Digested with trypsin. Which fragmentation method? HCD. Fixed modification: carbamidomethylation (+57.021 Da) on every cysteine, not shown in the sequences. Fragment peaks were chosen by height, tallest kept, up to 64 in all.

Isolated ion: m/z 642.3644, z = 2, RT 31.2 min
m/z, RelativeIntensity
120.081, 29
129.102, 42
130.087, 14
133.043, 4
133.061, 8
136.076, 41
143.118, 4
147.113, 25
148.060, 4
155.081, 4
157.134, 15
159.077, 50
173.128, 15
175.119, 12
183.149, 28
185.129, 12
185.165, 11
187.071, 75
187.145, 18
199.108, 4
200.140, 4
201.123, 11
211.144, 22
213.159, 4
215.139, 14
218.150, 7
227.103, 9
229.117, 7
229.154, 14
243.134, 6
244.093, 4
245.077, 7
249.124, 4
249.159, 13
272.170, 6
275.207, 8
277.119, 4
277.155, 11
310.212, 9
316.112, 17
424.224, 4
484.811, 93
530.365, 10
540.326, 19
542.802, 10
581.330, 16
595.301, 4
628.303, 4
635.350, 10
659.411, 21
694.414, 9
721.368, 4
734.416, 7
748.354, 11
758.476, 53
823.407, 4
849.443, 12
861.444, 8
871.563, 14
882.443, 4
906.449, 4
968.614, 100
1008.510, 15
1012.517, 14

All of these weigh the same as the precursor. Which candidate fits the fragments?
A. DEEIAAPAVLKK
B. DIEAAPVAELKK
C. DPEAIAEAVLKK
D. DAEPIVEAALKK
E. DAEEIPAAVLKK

Candidate D. How many b and y ions does each candidate match? 3 for A, 3 for B, 4 for C, 10 for D and 6 for E.

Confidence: confident
Fragment assignments: 968.61 y9; 484.81 y9 2+; 187.07 b2; 758.48 y7; 159.08 a2; 129.10 y1-H2O; 183.15 internal-PI-CO; 147.11 y1; 211.14 internal-PI; 659.41 y6; 540.33 y10-H2O 2+; 316.11 b3; 581.33 internal-PIVEAA; 157.13 internal-AL-CO; 871.56 y8; 130.09 y1-NH3; 185.13 internal-AL; 201.12 internal-VE-CO; 185.17 internal-IV-CO; 530.37 y5; 227.10 internal-EP; 310.21 internal-PIV; 275.21 y2; 229.12 internal-VE; 199.11 internal-EP-CO; 213.16 internal-IV